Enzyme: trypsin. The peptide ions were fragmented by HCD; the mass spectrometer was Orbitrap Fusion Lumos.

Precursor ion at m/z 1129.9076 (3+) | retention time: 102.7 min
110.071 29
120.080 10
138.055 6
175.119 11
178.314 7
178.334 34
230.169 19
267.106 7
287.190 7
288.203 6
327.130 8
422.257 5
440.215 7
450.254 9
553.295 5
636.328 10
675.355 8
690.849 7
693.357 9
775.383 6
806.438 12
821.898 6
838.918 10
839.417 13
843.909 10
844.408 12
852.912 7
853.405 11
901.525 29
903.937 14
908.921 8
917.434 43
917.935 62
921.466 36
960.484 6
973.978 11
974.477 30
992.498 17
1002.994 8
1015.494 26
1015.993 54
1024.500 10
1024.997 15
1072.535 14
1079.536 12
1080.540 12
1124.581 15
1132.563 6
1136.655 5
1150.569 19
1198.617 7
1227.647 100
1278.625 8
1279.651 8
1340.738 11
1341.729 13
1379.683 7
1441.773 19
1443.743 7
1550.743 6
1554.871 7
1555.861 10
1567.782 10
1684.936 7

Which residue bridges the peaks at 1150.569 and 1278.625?
The step is 128.056; glutamine (Q) has residue mass 128.059 and matches it.

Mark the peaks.
175.119	y1 +R
675.355	y6
901.525	y8 +LI
1227.647	y11 +PND
1340.738	y12 +I
1441.773	y13 +T
1554.871	y14 +L
1198.617	y22²⁺
287.190	b1 +(tmt)-G
450.254	b2 +Y
636.328	b3 +W
693.357	b4 +G
806.438	b5 +L
921.466	b6 +D
992.498	b7 +A
1079.536	b8 +S
1150.569	b9 +A
1278.625	b10 +Q
1379.683	b11 +T
1567.782	b13 +TS
852.912	b14²⁺ +H
917.434	b15²⁺ +E
973.978	b16²⁺ +L
1024.500	b17²⁺ +T
974.477	b7-H2O
1132.563	b9-H2O
1550.743	b13-NH3
843.909	b14-H2O²⁺
844.408	b14-NH3²⁺
908.921	b15-NH3²⁺
1015.494	b17-H2O²⁺
1015.993	b17-NH3²⁺
1072.535	b18-NH3²⁺
422.257	a2
267.106	internal HE
327.130	internal PND
440.215	internal IPND
553.295	internal PNDLI
110.071	immonium H
230.169	intact tag
917.935	b15²⁺ isotope
1024.997	b17²⁺ isotope
1080.540	b8 isotope

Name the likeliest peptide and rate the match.
(tmt)-GYWGLDASAQTTSHELTIPNDLIGC(cam)IIGR, 0.99